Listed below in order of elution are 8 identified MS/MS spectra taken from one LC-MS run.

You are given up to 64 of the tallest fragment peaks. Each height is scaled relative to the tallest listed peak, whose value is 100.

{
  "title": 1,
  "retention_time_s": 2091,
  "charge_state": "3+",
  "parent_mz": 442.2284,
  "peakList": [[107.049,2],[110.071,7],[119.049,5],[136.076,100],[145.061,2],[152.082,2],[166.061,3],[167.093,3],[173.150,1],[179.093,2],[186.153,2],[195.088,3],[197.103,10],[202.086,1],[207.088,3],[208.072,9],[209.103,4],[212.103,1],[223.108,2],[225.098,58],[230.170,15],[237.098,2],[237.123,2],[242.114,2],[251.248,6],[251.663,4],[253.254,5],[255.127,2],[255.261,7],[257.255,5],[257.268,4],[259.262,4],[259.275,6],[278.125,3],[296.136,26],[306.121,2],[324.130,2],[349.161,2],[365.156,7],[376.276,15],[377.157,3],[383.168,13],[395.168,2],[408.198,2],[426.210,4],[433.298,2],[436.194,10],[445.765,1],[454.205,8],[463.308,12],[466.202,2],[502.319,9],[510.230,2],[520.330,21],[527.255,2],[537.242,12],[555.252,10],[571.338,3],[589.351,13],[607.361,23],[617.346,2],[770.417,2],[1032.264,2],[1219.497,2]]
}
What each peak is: 376.276 y1 +K(tmt); 463.308 y2 +S; 520.330 y3 +G; 607.361 y4 +S; 225.098 b2 +SH; 296.136 b3 +A; 383.168 b4 +S; 454.205 b5 +A; 555.252 b6 +T; 502.319 y3-H2O; 251.663 y3-H2O 2+; 589.351 y4-H2O; 207.088 b2-H2O; 365.156 b4-H2O; 436.194 b5-H2O; 537.242 b6-H2O; 466.202 b10-H2O 2+; 197.103 a2; 426.210 a5; 527.255 a6; 145.061 internal SG; 209.103 internal HA; 110.071 imm(H); 136.076 imm(Y); 230.170 whole tag
ID: SHASATYSGSK(tmt)
Certainty: 0.99
Backbone bonds with an ion: 9 of 10
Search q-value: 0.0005
Observed mass: 1323.663 Da

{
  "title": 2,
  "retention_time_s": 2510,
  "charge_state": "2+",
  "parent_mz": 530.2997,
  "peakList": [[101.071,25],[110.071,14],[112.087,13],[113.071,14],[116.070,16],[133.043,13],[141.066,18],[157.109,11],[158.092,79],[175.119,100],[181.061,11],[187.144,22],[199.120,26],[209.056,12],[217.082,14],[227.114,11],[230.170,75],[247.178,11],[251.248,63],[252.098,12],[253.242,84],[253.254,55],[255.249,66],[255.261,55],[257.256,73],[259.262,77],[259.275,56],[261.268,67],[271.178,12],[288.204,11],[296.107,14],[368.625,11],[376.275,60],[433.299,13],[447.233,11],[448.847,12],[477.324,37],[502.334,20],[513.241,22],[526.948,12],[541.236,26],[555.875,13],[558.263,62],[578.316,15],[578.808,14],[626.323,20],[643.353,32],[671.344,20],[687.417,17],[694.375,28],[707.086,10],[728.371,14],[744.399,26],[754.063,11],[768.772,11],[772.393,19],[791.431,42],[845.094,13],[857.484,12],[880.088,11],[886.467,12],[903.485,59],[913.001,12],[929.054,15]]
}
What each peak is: 175.119 y1 +R; 288.204 y2 +L; 502.334 y4 +LT; 687.417 y6 +GQ; 903.485 y8 +SE; 558.263 b5; 671.344 b6 +L; 772.393 b7 +T; 157.109 y1-H2O; 158.092 y1-NH3; 271.178 y2-NH3; 886.467 y8-NH3; 227.114 b2-NH3; 541.236 b5-NH3; 643.353 a6; 744.399 a7; 101.071 imm(Q); 112.087 imm(R-NH3)
ID: RSEGQLTLR
Certainty: 0.99
Backbone bonds with an ion: 6 of 8
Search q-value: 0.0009
Observed mass: 1058.585 Da

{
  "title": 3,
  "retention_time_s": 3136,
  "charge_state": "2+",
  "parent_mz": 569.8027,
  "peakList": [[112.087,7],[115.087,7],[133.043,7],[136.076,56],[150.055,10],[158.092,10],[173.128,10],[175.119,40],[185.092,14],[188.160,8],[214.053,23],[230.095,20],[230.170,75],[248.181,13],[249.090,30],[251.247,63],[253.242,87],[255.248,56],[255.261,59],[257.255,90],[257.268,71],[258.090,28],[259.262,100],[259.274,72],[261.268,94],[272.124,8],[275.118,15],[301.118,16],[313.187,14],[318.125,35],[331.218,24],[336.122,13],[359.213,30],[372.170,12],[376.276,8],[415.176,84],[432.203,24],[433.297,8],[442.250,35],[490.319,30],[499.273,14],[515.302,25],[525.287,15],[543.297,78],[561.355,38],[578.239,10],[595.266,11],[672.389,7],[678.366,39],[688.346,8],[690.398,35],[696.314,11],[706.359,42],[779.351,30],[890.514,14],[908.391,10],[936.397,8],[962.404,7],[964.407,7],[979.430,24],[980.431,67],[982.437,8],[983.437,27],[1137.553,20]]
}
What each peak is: 376.276 y1 +K(tmt); 433.297 y2 +G; 490.319 y3 +G; 561.355 y4 +A; 690.398 y5 +E; 890.514 y7 +SI; 249.090 b2 +TM(ox); 336.122 b3 +S; 672.389 y5-H2O; 185.092 b2-CH4SO; 272.124 b3-CH4SO; 230.170 whole tag
ID: TM(ox)SIEAGGK(tmt)
Certainty: 0.90
Backbone bonds with an ion: 7 of 8
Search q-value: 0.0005
Observed mass: 1137.591 Da

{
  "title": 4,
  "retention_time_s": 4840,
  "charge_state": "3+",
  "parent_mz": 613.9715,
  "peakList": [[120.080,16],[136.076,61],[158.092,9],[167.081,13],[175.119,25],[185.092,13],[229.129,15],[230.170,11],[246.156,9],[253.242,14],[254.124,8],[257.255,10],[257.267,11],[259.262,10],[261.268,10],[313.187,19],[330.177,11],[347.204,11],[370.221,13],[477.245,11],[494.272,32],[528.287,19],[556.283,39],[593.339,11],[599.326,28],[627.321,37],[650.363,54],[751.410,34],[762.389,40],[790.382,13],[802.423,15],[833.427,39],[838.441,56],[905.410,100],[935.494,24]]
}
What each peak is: 175.119 y1 +R; 246.156 y2 +A; 347.204 y3 +T; 494.272 y4 +F; 593.339 y5 +V; 650.363 y6 +G; 751.410 y7 +T; 838.441 y8 +S; 935.494 y9 +P; 370.221 b3 +VNR; 556.283 b5 +GE; 627.321 b6 +A; 790.382 b7 +Y; 905.410 b8 +D; 158.092 y1-NH3; 229.129 y2-NH3; 330.177 y3-NH3; 477.245 y4-NH3; 528.287 a5; 599.326 a6; 762.389 a7; 167.081 internal PS-H2O; 185.092 internal PS; 120.080 imm(F); 136.076 imm(Y)
ID: VNRGEAYDPSTGVFTAR
Certainty: 0.99
Backbone bonds with an ion: 13 of 16
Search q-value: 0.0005
Observed mass: 1838.893 Da

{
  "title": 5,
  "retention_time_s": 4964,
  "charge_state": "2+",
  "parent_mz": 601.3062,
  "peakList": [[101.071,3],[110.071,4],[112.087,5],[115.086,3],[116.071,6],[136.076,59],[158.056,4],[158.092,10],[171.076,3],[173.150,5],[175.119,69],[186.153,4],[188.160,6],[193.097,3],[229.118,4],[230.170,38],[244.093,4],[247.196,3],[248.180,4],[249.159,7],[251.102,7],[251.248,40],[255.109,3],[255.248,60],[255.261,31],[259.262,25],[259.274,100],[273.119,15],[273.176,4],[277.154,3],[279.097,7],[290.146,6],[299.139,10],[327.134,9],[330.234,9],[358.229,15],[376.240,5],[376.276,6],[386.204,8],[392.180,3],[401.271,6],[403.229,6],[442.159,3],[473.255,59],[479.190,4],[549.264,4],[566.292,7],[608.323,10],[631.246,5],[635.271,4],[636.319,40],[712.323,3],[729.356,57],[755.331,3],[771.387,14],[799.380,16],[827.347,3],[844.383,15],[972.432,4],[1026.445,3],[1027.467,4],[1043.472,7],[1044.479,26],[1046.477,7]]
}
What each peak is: 175.119 y1 +R; 290.146 y2 +D; 403.229 y3 +L; 566.292 y4 +Y; 729.356 y5 +Y; 844.383 y6 +N(deam); 358.229 b1 +(tmt)-Q; 473.255 b2 +N(deam); 636.319 b3 +Y; 799.380 b4 +Y; 158.092 y1-NH3; 273.119 y2-NH3; 386.204 y3-NH3; 549.264 y4-NH3; 712.323 y5-NH3; 330.234 a1; 608.323 a3; 771.387 a4; 229.118 internal LD; 249.159 internal YL-CO; 251.102 internal N(deam)Y-CO; 277.154 internal YL; 279.097 internal N(deam)Y; 299.139 internal YY-CO; 327.134 internal YY; 392.180 internal YLD; 442.159 internal N(deam)YY; 101.071 imm(Q); 112.087 imm(R-NH3); 136.076 imm(Y); 230.170 whole tag
ID: (tmt)-QN(deam)YYLDR
Certainty: 0.99
Backbone bonds with an ion: 6 of 6
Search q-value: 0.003
Observed mass: 1200.598 Da

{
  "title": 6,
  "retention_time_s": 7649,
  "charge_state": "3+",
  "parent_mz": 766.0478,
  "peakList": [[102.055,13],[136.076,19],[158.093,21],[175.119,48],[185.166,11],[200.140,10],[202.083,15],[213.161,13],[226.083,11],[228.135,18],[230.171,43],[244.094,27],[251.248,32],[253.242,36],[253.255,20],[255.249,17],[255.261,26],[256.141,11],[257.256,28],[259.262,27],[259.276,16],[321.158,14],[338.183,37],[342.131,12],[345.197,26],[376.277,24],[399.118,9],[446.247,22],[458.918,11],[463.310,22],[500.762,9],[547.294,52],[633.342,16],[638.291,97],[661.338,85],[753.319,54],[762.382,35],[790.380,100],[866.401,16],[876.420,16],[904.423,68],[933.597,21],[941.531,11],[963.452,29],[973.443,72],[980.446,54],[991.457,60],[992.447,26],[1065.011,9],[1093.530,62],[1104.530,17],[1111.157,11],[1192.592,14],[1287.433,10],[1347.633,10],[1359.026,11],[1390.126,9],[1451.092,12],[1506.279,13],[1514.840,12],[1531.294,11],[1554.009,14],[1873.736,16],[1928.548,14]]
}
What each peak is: 175.119 y1 +R; 338.183 y2 +Y; 638.291 y5 +GNE; 753.319 y6 +N(deam); 866.401 y7 +I; 980.446 y8 +N; 1093.530 y9 +L; 1192.592 y10 +V; 345.197 b1 +(tmt)-D; 446.247 b2 +T; 547.294 b3 +T; 661.338 b4 +N; 790.380 b5 +E; 904.423 b6 +N; 991.457 b7 +S; 1104.530 b8 +L; 158.093 y1-NH3; 321.158 y2-NH3; 973.443 b7-H2O; 633.342 a4; 762.382 a5; 185.166 internal LV-CO; 200.140 internal LN-CO; 202.083 internal NS; 213.161 internal LV; 226.083 internal NE-H2O; 228.135 internal LN; 244.094 internal NE; 102.055 imm(E); 136.076 imm(Y); 230.171 whole tag
ID: (tmt)-DTTNENSLVLNIN(deam)GNEYR
Certainty: 0.99
Backbone bonds with an ion: 15 of 17
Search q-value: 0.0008
Observed mass: 2295.122 Da

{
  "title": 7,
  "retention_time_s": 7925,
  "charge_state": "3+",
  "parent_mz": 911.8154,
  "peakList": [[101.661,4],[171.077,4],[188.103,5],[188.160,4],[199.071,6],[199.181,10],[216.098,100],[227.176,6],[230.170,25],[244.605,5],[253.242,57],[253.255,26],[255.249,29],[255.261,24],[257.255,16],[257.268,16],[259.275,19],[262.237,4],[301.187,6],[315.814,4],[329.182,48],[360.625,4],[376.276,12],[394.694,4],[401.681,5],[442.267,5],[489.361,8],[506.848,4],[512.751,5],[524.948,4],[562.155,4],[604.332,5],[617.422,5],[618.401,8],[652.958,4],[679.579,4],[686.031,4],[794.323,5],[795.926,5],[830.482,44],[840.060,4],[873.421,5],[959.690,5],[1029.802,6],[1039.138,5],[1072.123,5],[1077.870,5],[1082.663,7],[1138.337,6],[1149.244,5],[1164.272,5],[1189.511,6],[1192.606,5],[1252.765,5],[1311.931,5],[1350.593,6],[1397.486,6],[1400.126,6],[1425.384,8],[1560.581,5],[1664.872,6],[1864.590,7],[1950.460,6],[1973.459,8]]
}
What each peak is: 376.276 y1 +K(tmt); 489.361 y2 +L; 618.401 y3 +E; 830.482 y5 +PD; 216.098 b2 +TN; 329.182 b3 +I; 442.267 b4 +I; 199.071 b2-NH3; 188.103 a2; 301.187 a3; 604.332 internal DK(tmt)M; 230.170 whole tag
ID: TNIIIVEDGTEDK(tmt)MDPDELK(tmt)
Certainty: 0.90
Backbone bonds with an ion: 7 of 19
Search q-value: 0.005
Observed mass: 2732.424 Da

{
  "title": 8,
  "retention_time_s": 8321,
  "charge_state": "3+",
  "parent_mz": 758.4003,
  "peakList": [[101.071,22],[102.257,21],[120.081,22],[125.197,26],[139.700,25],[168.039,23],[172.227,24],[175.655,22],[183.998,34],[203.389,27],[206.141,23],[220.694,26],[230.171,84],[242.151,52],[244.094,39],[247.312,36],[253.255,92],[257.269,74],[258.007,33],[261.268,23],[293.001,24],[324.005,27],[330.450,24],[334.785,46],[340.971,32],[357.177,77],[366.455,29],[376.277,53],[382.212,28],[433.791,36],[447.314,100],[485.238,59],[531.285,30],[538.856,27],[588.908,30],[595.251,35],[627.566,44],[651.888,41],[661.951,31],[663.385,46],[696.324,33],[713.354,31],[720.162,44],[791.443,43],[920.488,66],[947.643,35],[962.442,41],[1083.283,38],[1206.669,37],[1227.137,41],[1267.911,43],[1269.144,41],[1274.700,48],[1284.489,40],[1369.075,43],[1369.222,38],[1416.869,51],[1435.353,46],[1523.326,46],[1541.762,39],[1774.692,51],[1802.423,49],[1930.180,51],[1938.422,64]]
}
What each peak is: 376.277 y1 +K(tmt); 447.314 y2 +A; 663.385 y4 +TD; 791.443 y5 +Q; 920.488 y6 +E; 242.151 b2 +LQ; 485.238 b4 +NE; 713.354 b6 +LD; 696.324 b6-NH3; 101.071 imm(Q); 230.171 whole tag
ID: LQNELDQVTAQLEQTDAK(tmt)
Certainty: 0.90
Backbone bonds with an ion: 8 of 17
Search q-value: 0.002
Observed mass: 2272.179 Da

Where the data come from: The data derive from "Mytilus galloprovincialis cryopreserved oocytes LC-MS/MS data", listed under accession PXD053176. The sample comes from Mytilus galloprovincialis. Experimental condition: material: oocytes; multiplexed conditions: seawater control, DMSO 1.5 M, ethylene glycol 1.5 M, each cryoprotectant with flash freezing or monitored slow freezing; fraction: 2. Cleavage enzyme: trypsin. The instrument was LTQ Orbitrap Elite.